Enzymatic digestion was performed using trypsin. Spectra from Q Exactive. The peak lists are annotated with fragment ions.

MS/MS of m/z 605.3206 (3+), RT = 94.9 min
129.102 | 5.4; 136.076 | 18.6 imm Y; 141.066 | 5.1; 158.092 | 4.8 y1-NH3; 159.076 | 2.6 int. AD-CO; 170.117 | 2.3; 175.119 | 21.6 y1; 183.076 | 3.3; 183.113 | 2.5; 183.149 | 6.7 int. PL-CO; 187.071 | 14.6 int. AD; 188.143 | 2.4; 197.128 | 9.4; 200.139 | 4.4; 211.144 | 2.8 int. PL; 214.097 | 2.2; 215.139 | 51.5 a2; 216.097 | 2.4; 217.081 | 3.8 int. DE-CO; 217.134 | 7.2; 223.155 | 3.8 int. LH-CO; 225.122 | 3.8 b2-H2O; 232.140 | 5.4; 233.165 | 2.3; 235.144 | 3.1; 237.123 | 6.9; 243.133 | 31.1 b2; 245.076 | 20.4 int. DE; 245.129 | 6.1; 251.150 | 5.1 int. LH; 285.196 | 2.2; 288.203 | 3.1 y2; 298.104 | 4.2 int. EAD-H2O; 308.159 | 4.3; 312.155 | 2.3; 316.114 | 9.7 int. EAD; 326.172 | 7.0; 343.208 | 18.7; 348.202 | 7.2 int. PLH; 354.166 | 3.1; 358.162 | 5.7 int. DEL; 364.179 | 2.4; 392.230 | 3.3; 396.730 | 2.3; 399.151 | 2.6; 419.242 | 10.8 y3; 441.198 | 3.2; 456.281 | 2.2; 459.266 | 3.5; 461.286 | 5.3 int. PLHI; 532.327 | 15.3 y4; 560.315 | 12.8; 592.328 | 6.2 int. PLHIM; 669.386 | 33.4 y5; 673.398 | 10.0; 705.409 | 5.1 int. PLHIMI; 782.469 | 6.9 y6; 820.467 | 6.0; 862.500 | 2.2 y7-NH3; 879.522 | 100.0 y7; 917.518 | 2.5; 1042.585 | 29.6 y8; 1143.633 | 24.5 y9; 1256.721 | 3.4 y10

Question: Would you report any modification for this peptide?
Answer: No.

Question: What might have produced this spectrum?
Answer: IEADELTYPLHIMIR
Posterior probability: 0.98

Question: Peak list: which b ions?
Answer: b2.

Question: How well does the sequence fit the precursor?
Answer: Computed m/z 605.3221, giving -2.4 ppm error.

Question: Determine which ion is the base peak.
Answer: m/z 879.522 corresponds to y7, i.e. the last 7 residues (PLHIMIR), charge 1+.

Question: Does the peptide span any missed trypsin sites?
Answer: It has none.